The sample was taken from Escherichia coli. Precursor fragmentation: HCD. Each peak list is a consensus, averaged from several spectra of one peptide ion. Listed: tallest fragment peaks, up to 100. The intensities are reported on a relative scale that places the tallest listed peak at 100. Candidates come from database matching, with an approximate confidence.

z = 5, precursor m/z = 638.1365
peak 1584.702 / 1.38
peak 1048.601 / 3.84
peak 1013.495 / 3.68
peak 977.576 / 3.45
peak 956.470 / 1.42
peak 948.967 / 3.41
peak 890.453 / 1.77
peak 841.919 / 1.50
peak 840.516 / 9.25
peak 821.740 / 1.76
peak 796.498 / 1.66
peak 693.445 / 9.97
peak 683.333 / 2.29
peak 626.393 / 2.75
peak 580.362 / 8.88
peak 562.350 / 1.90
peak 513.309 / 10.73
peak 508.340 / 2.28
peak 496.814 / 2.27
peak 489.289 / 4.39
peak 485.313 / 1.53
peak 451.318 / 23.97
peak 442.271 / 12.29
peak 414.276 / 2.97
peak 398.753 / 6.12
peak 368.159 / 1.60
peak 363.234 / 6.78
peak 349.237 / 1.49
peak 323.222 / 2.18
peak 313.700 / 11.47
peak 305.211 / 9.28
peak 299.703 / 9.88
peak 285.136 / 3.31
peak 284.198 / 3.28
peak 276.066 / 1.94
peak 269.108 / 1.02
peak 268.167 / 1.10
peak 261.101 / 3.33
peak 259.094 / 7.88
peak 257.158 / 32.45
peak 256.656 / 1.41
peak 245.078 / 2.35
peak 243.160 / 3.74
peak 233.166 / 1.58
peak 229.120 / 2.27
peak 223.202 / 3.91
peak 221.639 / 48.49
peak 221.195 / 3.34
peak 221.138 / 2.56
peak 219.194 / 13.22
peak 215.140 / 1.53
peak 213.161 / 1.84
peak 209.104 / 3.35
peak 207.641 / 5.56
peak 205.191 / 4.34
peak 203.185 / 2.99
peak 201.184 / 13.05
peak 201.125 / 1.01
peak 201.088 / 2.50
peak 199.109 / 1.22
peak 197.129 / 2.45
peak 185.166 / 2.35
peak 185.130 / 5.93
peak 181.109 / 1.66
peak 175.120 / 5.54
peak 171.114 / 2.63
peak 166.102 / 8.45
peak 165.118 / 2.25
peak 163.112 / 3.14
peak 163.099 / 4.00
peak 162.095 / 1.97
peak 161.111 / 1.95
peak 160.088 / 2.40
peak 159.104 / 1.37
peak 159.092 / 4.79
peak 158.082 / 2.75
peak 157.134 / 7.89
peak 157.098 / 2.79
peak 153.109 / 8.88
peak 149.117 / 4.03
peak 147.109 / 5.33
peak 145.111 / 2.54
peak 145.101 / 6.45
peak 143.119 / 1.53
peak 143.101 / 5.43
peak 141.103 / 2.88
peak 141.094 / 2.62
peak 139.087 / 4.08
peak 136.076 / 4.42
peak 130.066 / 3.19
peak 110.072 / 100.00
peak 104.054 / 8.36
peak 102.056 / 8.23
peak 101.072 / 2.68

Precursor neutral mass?
First m/z − 1.00728, then × 5: 3185.646 Da.

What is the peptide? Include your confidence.
[iTRAQ8plex]-HAIVAITEHMC[Carbamidomethyl]DVDELAHFIEK[iTRAQ8plex]
Assignment confidence: 99%

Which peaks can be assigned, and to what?
y(1) = 451.318; y(2) = 580.362; y(3) = 693.445; y(4) = 840.516; y(5) = 977.576; y(5)(2+) = 489.289; y(6) = 1048.601; y(12)(2+) = 890.453; y(14)(3+) = 683.333; b(1) = 442.271; b(1)(2+) = 221.639; b(2) = 513.309; b(2)(2+) = 257.158; b(3) = 626.393; b(3)(2+) = 313.700; b(4)(2+) = 363.234; b(5) = 796.498; b(5)(2+) = 398.753; b(12)(2+) = 841.919; b(14)(2+) = 948.967; b(15)(2+) = 1013.495; y(2)-H2O = 562.350; b(7)-H2O(2+) = 496.814; a(1) = 414.276; a(2) = 485.313; internal-VA-CO = 143.119; internal-AI-CO = 157.134; internal-VA = 171.114; internal-AH-CO = 181.109; internal-AI = 185.130; internal-IV-CO = 185.166; internal-IT-H2O = 197.129; internal-AH = 209.104; internal-IV = 213.161; internal-IT = 215.140; internal-DE = 245.078; internal-HM = 269.108; internal-C[Carbamidomethyl]D = 276.066; internal-AIV = 284.198; internal-HF = 285.136; internal-TEH = 368.159; E immonium = 102.056; M immonium = 104.054; H immonium = 110.072; cleaved tag = 305.211

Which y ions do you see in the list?
y1, y2, y3, y4, y5, y6, y12 and y14.